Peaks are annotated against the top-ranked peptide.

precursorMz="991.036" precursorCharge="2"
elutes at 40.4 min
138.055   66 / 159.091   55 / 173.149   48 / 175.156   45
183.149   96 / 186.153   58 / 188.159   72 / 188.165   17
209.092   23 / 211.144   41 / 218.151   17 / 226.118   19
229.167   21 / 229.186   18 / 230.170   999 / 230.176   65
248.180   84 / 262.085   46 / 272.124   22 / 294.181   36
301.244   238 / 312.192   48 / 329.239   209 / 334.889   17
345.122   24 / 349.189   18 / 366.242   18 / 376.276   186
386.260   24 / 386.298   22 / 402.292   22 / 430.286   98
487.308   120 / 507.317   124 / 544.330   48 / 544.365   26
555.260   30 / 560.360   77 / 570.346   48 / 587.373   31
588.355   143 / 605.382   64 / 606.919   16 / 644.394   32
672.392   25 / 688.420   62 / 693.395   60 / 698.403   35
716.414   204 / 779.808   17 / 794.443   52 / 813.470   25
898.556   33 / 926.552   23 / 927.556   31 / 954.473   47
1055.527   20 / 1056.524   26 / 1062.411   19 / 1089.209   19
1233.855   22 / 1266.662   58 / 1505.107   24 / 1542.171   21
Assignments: 376.276 [y(1)] | 507.317 [y(2)] | 693.395 [y(3)] | 794.443 [y(4)] | 954.473 [y(5)] | 1055.527 [y(6)] | 329.239 [b(1)] | 430.286 [b(2)] | 487.308 [b(3)] | 588.355 [b(4)] | 716.414 [b(5)] | 813.470 [b(6)] | 926.552 [b(7)] | 570.346 [b(4)-18] | 698.403 [b(5)-18] | 301.244 [a(1)] | 402.292 [a(2)] | 560.360 [a(4)] | 688.420 [a(5)] | 898.556 [a(7)] | 294.181 [int. PIT-18] | 312.192 [int. PIT] | 159.091 [immonium W] | 230.170 [intact tag] | 1056.524 [y(6) iso1]
Peptide: (tmt)-VTGTQPITC(cam)TWMK(tmt) (99%)
Formula: C82[13C]8H147N19[15N]2O24S2 | Matched intensity: 69% | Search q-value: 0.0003 | From protein: Myosin light chain kinase, smooth muscle (Mylk, D3ZFU9) | Protein positions: 1304-1316 | Taxon: Rattus norvegicus | Precursor neutral mass: 1980.057 Da | Residues the ladder does not order: none

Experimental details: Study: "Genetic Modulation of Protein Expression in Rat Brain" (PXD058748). Sample organism: Rattus norvegicus. Experimental condition: material: whole brain. Digest: trypsin. The spectra come from Orbitrap Fusion, and fragmentation was by HCD.